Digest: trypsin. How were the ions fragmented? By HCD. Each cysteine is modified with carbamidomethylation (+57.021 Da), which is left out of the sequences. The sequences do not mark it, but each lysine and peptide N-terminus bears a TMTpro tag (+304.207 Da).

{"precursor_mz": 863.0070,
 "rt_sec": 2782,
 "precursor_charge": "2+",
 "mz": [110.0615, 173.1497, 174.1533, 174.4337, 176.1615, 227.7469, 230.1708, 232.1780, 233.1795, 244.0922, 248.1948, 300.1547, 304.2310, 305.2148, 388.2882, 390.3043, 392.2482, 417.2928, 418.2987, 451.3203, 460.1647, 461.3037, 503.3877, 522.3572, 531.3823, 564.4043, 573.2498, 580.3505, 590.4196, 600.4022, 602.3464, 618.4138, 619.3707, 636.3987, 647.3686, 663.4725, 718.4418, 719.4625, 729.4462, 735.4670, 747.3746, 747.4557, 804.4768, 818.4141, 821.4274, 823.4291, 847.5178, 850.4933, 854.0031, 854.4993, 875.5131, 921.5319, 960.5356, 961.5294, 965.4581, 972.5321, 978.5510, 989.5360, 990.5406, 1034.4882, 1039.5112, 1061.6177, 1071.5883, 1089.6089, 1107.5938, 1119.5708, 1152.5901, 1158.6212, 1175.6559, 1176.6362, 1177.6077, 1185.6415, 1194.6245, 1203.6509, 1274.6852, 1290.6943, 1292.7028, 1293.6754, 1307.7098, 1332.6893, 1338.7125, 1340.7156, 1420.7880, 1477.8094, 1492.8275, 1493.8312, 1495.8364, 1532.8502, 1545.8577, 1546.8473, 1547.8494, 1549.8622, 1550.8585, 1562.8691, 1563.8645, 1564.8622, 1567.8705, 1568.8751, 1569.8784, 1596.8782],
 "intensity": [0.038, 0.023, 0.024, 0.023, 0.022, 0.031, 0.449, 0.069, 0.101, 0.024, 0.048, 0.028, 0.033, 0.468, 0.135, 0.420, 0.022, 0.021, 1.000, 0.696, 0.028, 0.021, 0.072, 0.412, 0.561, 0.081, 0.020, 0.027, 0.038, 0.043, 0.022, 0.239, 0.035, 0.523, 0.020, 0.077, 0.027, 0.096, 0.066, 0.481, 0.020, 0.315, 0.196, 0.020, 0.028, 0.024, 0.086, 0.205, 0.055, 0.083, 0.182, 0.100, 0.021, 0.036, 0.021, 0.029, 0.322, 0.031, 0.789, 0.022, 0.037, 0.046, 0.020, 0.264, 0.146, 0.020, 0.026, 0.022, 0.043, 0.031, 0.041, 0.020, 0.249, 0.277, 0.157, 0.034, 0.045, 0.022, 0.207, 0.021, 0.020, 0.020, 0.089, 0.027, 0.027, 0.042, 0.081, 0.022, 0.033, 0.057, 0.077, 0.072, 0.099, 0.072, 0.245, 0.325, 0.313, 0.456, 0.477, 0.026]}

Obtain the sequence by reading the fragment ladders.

The precursor sits at m/z 863.0070 with charge 2+, so the neutral mass is 1723.999 Da.

Beginning at water plus a proton (19.018), read the y ions from the C-terminus:
y1 451.3203: +432.3025 = K(+304.21)
y2 522.3572: +71.0369 = A
y3 636.3987: +114.0415 = N
y4 735.4670: +99.0683 = V
y5 850.4933: +115.0263 = D
y6 921.5319: +71.0386 = A
y7 978.5510: +57.0191 = G
y8 1107.5938: +129.0428 = E
y9 1194.6245: +87.0307 = S
y10 1307.7098: +113.0853 = L/I
Whole peptide (MH+) minus the last y ion: 417.30 = L/I with the terminal +304.21

b ladder from the N-terminus, baseline proton = 1.007:
b1 418.2987: +417.2914 = L/I with the terminal +304.21
b2 531.3823: +113.0836 = L/I
b3 618.4138: +87.0315 = S
b4 747.4557: +129.0419 = E
b5 804.4768: +57.0211 = G
b6 875.5131: +71.0363 = A
b7 990.5406: +115.0275 = D
b8 1089.6089: +99.0683 = V
b9 1203.6509: +114.0420 = N
b10 1274.6852: +71.0343 = A
Gap from the last b ion to MH+ - H2O: 432.31 = K(+304.21)

LLSEGADVNAK, calculated mass 1723.997 Da, is the peptide that was matched. Caveat: nothing in these steps tells L from I.

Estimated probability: 0.99
Ions assigned: 451.3203: y1, 522.3572: y2, 636.3987: y3, 735.4670: y4, 850.4933: y5, 921.5319: y6, 978.5510: y7, 1107.5938: y8, 1194.6245: y9, 1307.7098: y10, 418.2987: b1, 531.3823: b2, 618.4138: b3, 747.4557: b4, 804.4768: b5, 875.5131: b6, 990.5406: b7, 1089.6089: b8, 1203.6509: b9, 1274.6852: b10, 619.3707: y3-NH3, 718.4418: y4-NH3, 960.5356: y7-H2O, 961.5294: y7-NH3, 1177.6077: y9-NH3, 1290.6943: y10-NH3, 600.4022: b3-H2O, 729.4462: b4-H2O, 972.5321: b7-H2O, 1185.6415: b9-H2O, 390.3043: a1, 503.3877: a2, 590.4196: a3, 719.4625: a4, 847.5178: a6, 1061.6177: a8, 1175.6559: a9, 854.0031: precursor-H2O++, 244.0922: GAD internal, 305.2148: tag ion, 854.4993: precursor-H2O++ isotope